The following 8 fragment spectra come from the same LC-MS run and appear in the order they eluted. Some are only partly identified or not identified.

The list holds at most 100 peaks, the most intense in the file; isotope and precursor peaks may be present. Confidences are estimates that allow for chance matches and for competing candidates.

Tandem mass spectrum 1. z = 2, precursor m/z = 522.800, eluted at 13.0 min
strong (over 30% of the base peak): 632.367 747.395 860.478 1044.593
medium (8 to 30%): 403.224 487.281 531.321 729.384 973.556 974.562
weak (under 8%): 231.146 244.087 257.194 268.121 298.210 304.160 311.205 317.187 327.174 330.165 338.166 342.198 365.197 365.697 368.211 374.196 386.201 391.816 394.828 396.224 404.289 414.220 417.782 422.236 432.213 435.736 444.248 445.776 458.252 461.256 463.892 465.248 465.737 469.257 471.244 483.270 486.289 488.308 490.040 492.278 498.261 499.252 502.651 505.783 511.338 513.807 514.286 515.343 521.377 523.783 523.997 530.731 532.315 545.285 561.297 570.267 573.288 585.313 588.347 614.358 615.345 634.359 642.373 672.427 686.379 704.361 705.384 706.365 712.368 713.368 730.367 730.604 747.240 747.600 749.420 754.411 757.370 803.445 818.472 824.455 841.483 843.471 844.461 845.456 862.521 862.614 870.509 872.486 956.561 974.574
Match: ALIDTKVER
P(correct): 99%
Monoisotopic mass: 1043.5975 Da
Bond coverage: 7 of 8
Residues whose order the peaks leave open: E8-R9
Peak identities: 747.40 (y6), 860.48 (y7), 1044.59 (prec), 632.37 (y5), 973.56 (y8), 403.22 (y3), 531.32 (y4), 729.38 (y6-H2O), 974.56 (y8 13C), 487.28 (y8 2+), 374.20 (y6 2+), 342.20 (internal LID), 730.37 (y6-NH3), 514.29 (b5), 386.20 (y3-NH3), 615.35 (y5-NH3), 365.20 (y6-H2O 2+), 513.81 (prec-H2O 2+), 330.17 (internal IDT), 304.16 (y2), 614.36 (y5-H2O), 422.24 (y7-NH3 2+), 298.21 (b3), 642.37 (b6), 486.29 (a5)

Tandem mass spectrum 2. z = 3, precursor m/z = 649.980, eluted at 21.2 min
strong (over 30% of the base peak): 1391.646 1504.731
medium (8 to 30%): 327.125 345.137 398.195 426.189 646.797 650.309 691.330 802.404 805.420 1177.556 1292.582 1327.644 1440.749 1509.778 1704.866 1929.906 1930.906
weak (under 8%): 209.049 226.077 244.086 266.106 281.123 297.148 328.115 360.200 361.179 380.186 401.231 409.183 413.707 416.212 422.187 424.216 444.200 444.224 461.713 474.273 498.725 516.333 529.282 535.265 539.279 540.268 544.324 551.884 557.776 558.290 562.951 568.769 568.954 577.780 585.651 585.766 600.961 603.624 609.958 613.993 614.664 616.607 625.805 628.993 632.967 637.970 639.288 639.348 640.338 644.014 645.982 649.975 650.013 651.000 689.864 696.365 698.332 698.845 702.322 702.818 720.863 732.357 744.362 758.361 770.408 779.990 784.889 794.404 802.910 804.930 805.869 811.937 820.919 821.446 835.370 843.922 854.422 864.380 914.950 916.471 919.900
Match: ENTVIVDGM[Oxidation]GDKD[Methyl]AIANR
P(correct): 55%
Not ruled out: ENTVIVDGM[Oxidation]GD[Methyl]KDAIANR (25%); ENTVIVDGM[Oxidation]GDK[Methyl]DAIANR (10%)
Peak identities (first sequence): 1504.73 (y14), 1391.65 (y13), 426.19 (b4-H2O), 1704.87 (y16), 1292.58 (y12), 1177.56 (y11), 345.14 (b3), 802.40 (y15 2+), 646.80 (y12 2+), 327.13 (b3-H2O), 1327.64 (y13-CH4SO), 802.91 (y15 2+ 13C), 539.28 (b5-H2O), 843.92 (y16-H2O 2+), 416.21 (a4), 360.20 (y3), 544.32 (y5), 540.27 (b5-NH3), 444.20 (b4), 702.82 (b13 2+), 401.23 (y7 2+), 226.08 (b2-H2O), 328.12 (b3-NH3), 568.95 (y16 3+), 744.36 (y14-NH3 2+), 770.41 (y15-CH4SO 2+), 916.47 (y8)

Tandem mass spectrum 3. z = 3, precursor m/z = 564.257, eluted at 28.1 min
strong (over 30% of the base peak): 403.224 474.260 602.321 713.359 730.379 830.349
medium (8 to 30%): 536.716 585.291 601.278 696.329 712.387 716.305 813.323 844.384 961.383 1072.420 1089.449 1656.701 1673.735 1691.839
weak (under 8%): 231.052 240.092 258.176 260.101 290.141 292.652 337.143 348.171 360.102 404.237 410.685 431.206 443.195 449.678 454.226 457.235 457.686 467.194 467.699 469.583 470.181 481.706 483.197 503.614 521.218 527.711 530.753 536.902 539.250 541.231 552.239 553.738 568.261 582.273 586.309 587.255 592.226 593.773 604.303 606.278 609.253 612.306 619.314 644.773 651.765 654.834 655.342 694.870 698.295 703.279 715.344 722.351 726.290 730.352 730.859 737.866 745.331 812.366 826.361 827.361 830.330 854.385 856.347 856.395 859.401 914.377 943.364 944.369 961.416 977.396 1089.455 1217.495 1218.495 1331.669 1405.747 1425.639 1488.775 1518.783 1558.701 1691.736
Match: no confident match

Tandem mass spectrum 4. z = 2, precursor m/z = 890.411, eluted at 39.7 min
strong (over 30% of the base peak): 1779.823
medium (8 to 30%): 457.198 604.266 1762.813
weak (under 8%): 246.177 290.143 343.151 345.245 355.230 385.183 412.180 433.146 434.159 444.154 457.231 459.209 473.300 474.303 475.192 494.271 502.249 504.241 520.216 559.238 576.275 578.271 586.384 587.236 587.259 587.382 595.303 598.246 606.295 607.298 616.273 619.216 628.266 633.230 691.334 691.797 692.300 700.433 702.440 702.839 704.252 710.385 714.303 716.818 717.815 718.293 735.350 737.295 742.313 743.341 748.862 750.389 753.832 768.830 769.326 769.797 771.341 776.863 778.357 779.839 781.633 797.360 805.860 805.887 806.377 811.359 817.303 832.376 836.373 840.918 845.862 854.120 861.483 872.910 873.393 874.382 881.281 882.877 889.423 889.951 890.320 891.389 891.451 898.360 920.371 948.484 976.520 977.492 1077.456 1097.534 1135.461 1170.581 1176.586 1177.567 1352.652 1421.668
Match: [Carbamidomethyl]-IGDNFSNDC[Carbamidomethyl]NIQVVK
P(correct): 70%
Not ruled out: anything else (30%)
Peak identities: 1779.82 (prec), 457.20 (b4), 604.27 (b5), 700.43 (y6), 246.18 (y2), 473.30 (y4), 343.15 (b3), 776.86 (y13 2+), 474.30 (y4 13C), 345.25 (y3), 920.37 (b8), 587.24 (b5-NH3), 586.38 (y5)

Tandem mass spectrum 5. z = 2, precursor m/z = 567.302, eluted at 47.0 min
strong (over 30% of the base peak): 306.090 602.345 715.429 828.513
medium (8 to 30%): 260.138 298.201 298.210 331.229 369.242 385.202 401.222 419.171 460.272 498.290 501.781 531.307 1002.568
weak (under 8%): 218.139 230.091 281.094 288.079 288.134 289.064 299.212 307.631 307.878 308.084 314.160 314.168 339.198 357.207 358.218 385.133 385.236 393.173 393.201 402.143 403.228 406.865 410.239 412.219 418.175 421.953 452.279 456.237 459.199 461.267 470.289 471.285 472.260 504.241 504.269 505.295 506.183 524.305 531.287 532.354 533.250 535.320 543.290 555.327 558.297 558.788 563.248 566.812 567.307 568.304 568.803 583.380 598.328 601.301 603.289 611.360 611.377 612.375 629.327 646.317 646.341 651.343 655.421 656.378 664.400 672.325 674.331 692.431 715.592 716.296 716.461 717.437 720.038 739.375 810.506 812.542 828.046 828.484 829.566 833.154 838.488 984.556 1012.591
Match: no reliable match

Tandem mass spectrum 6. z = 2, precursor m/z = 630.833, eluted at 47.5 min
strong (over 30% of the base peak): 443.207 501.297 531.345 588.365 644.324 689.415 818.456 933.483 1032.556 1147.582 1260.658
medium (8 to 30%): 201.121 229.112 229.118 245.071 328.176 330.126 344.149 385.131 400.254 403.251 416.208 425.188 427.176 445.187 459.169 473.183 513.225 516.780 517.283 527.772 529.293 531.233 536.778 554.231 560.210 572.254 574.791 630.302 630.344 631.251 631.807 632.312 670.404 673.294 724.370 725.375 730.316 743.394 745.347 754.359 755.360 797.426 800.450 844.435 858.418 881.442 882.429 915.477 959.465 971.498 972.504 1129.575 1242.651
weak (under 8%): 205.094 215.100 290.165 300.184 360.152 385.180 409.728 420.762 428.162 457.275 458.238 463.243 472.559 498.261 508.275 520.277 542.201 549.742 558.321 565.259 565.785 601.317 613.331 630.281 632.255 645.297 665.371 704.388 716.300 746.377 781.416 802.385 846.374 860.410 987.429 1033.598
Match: IDVDETGKITGL
P(correct): 99%
Monoisotopic mass: 1259.6609 Da
Bond coverage: 11 of 11
Residues whose order the peaks leave open: none
Peak identities: 588.37 (y6), 689.42 (y7), 1260.66 (prec), 933.48 (y9), 818.46 (y8), 1032.56 (y10), 1147.58 (y11), 443.21 (b4), 531.35 (y5), 673.29 (b6), 971.50 (b9), 858.42 (b8), 229.12 (b2), 972.50 (b9 13C), 536.78 (b10 2+), 572.25 (b5), 459.17 (internal DVDE), 517.28 (y10 2+ 13C), 403.25 (y4), 800.45 (y8-H2O), 915.48 (y9-H2O), 1129.58 (b11), 416.21 (internal ETGK), 400.25 (internal TGKI), 516.78 (y10 2+), 445.19 (internal VDET), 201.12 (a2), 527.77 (b10-H2O 2+), 730.32 (b7), 554.23 (b5-H2O), 330.13 (internal DVD), 215.10 (internal DV), 290.17 (y3), 565.79 (y11-NH3 2+), 508.28 (y10-NH3 2+), 409.73 (y8 2+), 458.24 (y9-H2O 2+)

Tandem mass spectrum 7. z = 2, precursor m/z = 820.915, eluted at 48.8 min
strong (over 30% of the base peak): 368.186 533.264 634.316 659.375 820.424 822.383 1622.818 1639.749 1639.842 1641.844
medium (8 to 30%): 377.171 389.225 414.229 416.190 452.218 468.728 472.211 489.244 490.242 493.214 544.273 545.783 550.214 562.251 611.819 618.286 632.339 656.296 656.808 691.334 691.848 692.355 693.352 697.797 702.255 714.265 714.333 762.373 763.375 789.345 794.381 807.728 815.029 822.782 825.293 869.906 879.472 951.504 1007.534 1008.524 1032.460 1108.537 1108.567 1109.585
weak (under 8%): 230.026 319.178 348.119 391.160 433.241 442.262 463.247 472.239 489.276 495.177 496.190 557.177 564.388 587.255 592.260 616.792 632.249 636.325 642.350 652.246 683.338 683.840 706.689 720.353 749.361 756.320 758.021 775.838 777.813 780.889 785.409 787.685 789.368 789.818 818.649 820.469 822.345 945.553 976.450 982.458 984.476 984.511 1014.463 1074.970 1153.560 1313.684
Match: [Carbamidomethyl]-LSQFTGAGYGINSIR
P(correct): 75%
Not ruled out: anything else (25%)
Peak identities: 533.26 (b4), 659.38 (y6), 368.19 (b3-H2O), 634.32 (b5), 692.36 (y13 2+), 1108.57 (y11), 762.37 (b7), 1007.53 (y10), 879.47 (y8), 763.38 (b7 13C), 545.78 (y11-H2O 2+), 691.33 (b6), 683.34 (y13-H2O 2+), 642.35 (y6-NH3), 489.28 (y4), 683.84 (y13-H2O 2+ 13C), 982.46 (b9)

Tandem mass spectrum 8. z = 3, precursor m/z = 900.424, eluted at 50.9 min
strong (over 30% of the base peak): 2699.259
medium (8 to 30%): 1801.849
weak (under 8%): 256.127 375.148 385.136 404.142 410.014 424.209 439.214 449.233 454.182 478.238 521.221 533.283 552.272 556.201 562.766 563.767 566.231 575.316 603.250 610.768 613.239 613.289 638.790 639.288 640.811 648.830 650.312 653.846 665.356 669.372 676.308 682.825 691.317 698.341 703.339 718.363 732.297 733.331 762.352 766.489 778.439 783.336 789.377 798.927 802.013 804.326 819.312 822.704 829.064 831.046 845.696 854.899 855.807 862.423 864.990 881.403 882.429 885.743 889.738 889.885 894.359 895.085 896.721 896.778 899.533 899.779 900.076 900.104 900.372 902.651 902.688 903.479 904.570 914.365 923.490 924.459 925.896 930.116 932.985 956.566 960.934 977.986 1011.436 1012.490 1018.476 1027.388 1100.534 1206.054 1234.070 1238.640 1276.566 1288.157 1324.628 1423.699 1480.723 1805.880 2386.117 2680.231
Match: DASEVEDHKITVVGPEVDDMELGSK
P(correct): 60%
Not ruled out: anything else (40%)
Peak identities: 2699.26 (prec), 1423.70 (b13), 1480.72 (b14), 1805.88 (b17), 1324.63 (b12), 703.34 (b13-H2O 2+), 639.29 (y12 2+ 13C), 638.79 (y12 2+), 613.29 (b11 2+), 1018.48 (b19 2+), 562.77 (b10 2+), 613.24 (b6-H2O), 1276.57 (y12), 533.28 (y5), 385.14 (b4-H2O), 1011.44 (b9)

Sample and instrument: Proteolytic enzyme: trypsin.